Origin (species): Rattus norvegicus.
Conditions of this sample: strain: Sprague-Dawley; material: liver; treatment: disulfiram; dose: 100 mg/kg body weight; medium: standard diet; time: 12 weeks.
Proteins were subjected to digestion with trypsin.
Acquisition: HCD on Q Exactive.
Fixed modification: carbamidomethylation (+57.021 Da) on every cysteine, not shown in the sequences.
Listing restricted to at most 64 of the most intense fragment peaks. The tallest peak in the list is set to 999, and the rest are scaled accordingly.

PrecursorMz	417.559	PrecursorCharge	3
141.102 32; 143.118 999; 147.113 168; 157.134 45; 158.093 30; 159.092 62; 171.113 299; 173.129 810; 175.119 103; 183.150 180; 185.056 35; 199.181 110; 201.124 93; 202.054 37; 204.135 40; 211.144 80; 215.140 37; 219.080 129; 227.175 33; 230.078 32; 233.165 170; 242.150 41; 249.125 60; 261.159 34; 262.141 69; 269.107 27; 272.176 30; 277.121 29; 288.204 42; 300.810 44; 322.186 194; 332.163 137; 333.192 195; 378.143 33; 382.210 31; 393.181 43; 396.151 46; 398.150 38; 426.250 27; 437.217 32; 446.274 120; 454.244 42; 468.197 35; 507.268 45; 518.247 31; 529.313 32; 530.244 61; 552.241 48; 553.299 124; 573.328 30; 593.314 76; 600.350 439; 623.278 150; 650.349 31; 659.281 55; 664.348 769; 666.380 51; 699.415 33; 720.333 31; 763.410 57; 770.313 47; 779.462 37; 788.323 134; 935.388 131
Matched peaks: 147.113 -> y1; 262.141 -> y2; 553.299 -> y4; 666.380 -> y5; 779.462 -> y6; 230.078 -> b2
Match: DNELLIYKDK, 90%
Modified residues: none
Formula: C56H91N13O19
Intensity explained: 7%
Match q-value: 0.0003
Residues whose order the peaks leave open: D1-N2, E3-L4, Y7-K8
Further peaks fit a co-eluting peptide: AVAM[+15.9949]LWK (2+, m/z 417.73): 171.113 -> b2; 242.150 -> b3; 333.192 -> y2; 446.274 -> y3; 593.314 -> y4; 664.348 -> y5